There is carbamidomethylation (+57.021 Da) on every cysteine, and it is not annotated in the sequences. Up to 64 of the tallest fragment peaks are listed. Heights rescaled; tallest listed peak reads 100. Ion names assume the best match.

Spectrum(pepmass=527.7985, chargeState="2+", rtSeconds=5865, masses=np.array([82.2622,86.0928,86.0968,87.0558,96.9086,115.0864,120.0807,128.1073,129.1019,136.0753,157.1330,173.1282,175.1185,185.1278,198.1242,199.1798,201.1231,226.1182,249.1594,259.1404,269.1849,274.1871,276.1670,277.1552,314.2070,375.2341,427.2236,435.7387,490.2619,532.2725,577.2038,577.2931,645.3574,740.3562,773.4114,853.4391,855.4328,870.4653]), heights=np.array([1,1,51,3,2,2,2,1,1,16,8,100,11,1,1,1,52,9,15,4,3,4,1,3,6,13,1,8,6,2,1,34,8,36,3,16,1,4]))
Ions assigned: 175.1185 y1 +R; 274.1871 y2 +V; 532.2725 y4 +EE; 645.3574 y5 +I; 773.4114 y6 +Q; 870.4653 y7 +P; 435.7387 y7++; 185.1278 b2 +AL; 853.4391 y7-NH3; 427.2236 y7-NH3++; 157.1330 a2; 86.0968 immonium L/I
Possible peptides:
#1 ALPQIEEVR | 0.99
Formula: C46H79N13O15; Precursor error: +0.6 ppm; Explained intensity: 27%; Observed mass: 1053.582 Da; Order taken from the database: A1-L2

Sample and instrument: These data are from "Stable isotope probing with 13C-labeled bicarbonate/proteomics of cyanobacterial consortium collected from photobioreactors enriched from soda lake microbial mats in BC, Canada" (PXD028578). Sample details: organism: cyanobacterial consortium (Candidatus Phormidium alkaliphilum with heterotrophic bacteria); material: cell pellet; treatment: 13C-bicarbonate (2% 13C); setting: stirred photobioreactor, 16:8 h light:dark. Enzyme used for proteolysis: trypsin. Peptides were fragmented with HCD and the spectra were recorded on Q Exactive.